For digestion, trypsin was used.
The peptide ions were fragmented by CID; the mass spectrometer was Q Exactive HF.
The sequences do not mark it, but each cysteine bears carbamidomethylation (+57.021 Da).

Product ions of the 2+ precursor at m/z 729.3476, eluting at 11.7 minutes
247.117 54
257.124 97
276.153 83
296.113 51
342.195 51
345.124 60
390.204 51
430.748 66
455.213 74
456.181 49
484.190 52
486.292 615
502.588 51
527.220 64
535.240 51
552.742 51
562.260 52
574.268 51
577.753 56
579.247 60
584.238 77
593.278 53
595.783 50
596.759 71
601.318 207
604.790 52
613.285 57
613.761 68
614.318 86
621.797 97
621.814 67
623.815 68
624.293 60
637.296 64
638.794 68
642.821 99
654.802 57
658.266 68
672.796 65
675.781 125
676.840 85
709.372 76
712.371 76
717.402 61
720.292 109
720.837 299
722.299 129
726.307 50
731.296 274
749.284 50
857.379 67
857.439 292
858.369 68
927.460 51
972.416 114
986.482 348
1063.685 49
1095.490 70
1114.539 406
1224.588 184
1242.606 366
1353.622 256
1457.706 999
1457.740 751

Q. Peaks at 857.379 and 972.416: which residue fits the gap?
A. They sit 115.037 apart, and that matches aspartate (D) (residue mass 115.027).

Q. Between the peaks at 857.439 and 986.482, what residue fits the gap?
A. The match is glutamate (E): gap 129.043, residue mass 129.043.

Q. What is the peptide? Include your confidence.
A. SQQQEQQDPLEK
Confidence: 99%

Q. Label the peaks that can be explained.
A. 257.124 = internal QQ; 276.153 = y2; 455.213 = internal DPLE; 486.292 = y4; 584.238 = b5-17; 601.318 = y5; 613.285 = y10-17(2+); 621.797 = y10(2+); 720.837 = precursor-17(2+); 857.379 = b7; 857.439 = y7; 972.416 = b8; 986.482 = y8; 1114.539 = y9; 1224.588 = y10-18; 1242.606 = y10; 1353.622 = y11-17

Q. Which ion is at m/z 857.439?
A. The m/z 857.439 peak is y7, meaning the last 7 residues (QQDPLEK), charge 1+.

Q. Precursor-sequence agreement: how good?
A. Calculated m/z: 729.3470; error: +0.9 ppm.

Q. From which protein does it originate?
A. Cytoplasmic polyadenylation element-binding protein 4 (Cpeb4, Q7TN98), residues 82 to 93.

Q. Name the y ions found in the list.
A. y2, y4, y5, y7, y8, y9 and y10.